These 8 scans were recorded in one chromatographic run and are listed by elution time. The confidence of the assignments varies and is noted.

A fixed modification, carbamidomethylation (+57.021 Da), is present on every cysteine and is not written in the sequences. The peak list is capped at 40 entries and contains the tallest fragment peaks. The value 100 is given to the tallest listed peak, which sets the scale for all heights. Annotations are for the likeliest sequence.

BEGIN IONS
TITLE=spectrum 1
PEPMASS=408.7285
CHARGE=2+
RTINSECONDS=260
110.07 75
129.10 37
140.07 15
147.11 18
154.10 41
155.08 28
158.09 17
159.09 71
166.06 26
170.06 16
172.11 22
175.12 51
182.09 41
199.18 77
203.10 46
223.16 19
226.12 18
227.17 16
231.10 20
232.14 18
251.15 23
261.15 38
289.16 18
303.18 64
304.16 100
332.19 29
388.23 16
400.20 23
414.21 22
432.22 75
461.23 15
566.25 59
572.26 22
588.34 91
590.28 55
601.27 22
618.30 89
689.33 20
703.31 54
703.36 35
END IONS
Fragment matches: y1-H2O = 129.10, y1 = 147.11, a2 = 199.18, b2 = 227.17, y2 = 261.15, y3 = 332.19, y4 = 461.23, y5-H2O = 572.26, y5 = 590.28, y6 = 703.36
Peptide candidates:
1. LLEEANK [very strong, 98%]

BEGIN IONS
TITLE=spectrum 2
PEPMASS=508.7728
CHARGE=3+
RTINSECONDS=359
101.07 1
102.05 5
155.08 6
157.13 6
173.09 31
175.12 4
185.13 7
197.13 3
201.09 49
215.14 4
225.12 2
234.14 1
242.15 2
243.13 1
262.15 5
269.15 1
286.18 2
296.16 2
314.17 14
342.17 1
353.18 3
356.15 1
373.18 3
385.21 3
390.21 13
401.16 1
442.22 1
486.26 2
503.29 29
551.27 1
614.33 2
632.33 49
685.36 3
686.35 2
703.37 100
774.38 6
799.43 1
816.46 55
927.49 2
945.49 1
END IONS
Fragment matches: -
Peptide candidates: no reliable match
Several fragments fit a peptide of similar m/z: AEIAEIQSR, charge 2, m/z 508.77; its peaks: y1 = 175.12, b2 = 201.09, y2 = 262.15, b3 = 314.17, b4 = 385.21, y3 = 390.21, y4 = 503.29, y5 = 632.33, y6 = 703.37, y7 = 816.46

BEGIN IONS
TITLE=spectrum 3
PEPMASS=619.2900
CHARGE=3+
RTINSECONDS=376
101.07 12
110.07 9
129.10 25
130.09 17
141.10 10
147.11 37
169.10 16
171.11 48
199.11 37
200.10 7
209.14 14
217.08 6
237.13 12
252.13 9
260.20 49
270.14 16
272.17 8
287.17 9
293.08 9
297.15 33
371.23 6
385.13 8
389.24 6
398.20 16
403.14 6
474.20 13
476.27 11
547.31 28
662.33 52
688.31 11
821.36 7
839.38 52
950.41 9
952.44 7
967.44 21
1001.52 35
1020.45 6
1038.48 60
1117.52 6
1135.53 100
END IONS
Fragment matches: -
Peptide candidates: not identified

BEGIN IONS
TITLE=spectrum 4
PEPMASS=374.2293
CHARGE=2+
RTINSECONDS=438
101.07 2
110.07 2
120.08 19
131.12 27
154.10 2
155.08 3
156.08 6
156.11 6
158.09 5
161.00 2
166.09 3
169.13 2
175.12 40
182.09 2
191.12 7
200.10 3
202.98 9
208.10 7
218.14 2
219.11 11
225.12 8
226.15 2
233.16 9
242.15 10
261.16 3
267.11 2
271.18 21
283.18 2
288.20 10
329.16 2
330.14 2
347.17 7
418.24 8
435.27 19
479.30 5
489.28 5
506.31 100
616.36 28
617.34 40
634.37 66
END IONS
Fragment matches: a2 = 101.07, imm F = 120.08, y1-NH3 = 158.09, y1 = 175.12, b3-H2O = 182.09, b3 = 200.10, y2-NH3 = 271.18, y2 = 288.20, b4-H2O = 329.16, b4 = 347.17
Peptide candidates:
1. AGAFLIR [weak, 50%]

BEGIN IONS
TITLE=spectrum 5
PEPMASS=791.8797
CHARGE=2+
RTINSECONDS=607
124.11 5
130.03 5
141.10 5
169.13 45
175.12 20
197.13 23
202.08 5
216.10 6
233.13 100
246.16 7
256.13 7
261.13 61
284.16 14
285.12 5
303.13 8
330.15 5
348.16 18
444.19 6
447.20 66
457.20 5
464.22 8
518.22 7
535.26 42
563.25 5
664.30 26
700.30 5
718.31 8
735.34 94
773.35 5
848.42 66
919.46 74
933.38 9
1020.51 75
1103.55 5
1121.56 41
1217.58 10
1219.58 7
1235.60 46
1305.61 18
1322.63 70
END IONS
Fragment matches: y1 = 175.12, b2-CH4SO = 197.13, a2 = 233.13, internal SPA = 256.13, b2 = 261.13, b3-CH4SO = 284.16, b3-H2O = 330.15, b3 = 348.16, b4-H2O = 444.19, b7-H2O = 773.35, y10-H2O = 1103.55, y10 = 1121.56, y11-H2O = 1217.58, y11 = 1235.60, y12-NH3 = 1305.61, y12 = 1322.63
Peptide candidates:
1. M[Oxidation]LSNESLQSPAFSR [strong, 85%]

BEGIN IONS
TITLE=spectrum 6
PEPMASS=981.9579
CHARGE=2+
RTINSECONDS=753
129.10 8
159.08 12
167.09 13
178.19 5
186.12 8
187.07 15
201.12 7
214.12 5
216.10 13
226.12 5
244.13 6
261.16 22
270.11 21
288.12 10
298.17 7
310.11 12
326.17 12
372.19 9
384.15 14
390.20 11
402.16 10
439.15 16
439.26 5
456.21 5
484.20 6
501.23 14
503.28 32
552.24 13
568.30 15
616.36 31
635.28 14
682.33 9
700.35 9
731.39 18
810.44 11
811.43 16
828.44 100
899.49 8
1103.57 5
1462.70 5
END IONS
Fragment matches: -
Peptide candidates: no confident match

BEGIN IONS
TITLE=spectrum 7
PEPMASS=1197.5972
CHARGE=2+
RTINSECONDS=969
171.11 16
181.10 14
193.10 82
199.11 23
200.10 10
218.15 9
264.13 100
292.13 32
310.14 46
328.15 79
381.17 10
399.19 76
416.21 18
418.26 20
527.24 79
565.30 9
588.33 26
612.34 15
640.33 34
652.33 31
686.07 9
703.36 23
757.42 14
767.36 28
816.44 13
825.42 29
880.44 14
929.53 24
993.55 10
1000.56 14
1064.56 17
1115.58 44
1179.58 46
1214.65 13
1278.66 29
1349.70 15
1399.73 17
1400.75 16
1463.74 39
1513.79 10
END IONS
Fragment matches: -
Peptide candidates: unidentified

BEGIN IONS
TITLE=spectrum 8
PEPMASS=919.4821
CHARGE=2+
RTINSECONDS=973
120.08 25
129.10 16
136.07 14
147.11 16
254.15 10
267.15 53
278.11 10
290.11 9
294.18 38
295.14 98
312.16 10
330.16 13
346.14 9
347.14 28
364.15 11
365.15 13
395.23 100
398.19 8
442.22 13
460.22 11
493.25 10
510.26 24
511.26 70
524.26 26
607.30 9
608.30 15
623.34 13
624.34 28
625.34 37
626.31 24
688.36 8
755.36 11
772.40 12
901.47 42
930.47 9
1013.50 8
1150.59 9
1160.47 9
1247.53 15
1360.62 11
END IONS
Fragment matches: -
Peptide candidates: none found

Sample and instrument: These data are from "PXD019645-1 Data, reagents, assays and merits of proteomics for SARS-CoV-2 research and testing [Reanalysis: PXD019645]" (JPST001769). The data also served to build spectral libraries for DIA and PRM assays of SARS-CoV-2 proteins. The sample was digested using trypsin. Note that the instrument was Orbitrap Fusion Lumos.